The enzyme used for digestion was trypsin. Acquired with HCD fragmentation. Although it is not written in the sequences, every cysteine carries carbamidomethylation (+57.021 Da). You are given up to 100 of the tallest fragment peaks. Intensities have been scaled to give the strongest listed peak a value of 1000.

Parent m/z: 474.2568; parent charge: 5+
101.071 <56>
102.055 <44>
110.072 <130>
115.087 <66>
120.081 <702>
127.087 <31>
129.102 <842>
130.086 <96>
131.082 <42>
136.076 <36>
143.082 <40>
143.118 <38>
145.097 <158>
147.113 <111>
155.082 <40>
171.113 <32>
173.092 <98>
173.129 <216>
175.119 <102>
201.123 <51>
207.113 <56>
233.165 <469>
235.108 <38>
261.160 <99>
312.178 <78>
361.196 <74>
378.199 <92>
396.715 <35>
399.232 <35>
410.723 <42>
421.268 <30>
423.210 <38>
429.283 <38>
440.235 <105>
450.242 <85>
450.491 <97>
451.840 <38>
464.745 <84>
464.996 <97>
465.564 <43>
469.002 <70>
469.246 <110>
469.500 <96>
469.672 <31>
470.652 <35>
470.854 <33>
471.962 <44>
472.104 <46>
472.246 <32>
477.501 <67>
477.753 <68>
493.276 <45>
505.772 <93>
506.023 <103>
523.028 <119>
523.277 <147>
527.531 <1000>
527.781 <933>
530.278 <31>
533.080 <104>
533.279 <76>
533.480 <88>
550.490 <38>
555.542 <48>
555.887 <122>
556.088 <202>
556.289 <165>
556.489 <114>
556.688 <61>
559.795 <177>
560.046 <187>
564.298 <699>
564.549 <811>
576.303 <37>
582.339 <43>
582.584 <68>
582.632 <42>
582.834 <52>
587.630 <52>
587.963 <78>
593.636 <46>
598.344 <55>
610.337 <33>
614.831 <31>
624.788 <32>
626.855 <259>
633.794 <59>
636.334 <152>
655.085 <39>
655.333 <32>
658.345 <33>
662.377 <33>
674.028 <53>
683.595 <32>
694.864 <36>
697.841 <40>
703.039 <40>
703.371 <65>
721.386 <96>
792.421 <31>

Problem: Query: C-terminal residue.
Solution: K, lysine.

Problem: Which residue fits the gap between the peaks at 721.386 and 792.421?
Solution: The gap is 71.035, which matches alanine (A), residue mass 71.037.

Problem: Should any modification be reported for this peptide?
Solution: No modification to report.

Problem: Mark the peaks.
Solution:
y1-H2O: 129.102
F immonium: 120.081
a2: 233.165
y18^3: 636.334
y1: 147.113
y10^2: 440.235
b2: 261.160
y1-NH3: 130.086
y8: 721.386
y4: 378.199
y8^2: 361.196
y8-H2O: 703.371
y13^2: 633.794
Q immonium: 101.071
y19^3: 674.028
y17^3: 593.636
E immonium: 102.055
y14^3: 465.564
y20^3: 703.039
y14^2: 697.841
precursor-H2O^5: 470.652
y9^2: 396.715
precursor-NH3^5: 470.854
y13-H2O^2: 624.788
y9: 792.421

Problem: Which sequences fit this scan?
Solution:
1. LFSLKQQKKEEESAGGTKGSSK (99%)